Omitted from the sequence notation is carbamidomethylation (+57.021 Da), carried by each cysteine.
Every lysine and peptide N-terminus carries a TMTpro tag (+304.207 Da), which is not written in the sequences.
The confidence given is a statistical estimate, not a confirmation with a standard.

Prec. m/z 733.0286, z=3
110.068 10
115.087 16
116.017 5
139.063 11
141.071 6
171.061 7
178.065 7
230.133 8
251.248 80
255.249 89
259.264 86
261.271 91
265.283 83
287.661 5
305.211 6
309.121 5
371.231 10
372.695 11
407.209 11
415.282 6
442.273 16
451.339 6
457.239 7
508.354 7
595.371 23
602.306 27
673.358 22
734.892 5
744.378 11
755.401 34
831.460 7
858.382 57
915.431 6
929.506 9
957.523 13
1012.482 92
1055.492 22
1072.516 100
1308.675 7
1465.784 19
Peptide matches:
1. HCAANVDIPCCSGK (99%)
Modifications: only the fixed ones | Elemental formula: C78[13C]14H151N23[15N]4O28S3 | Mass error: -4.3 ppm | Matched intensity: 33% | Cleavages seen: 8 of 13 | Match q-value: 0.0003
Annotation: b_4++ 372.695; b_1+ 442.273; y_3+ 595.371; b_2+ 602.306; b_4+ 744.378; y_4+ 755.401; y_5+ 915.431; y_6+ 1012.482; b_7-NH3+ 1055.492; b_7+ 1072.516

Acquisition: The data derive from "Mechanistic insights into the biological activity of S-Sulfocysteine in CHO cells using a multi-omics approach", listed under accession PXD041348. The sample under study is from Cricetulus griseus. Sample conditions: run type: fraction series; strain: CHO-K1 GS; material: cells; extract: tryptic peptides, high pH reversed-phase fraction; fraction: fraction 3. The enzyme used for digestion was trypsin. The mass spectrometer was timsTOF Pro.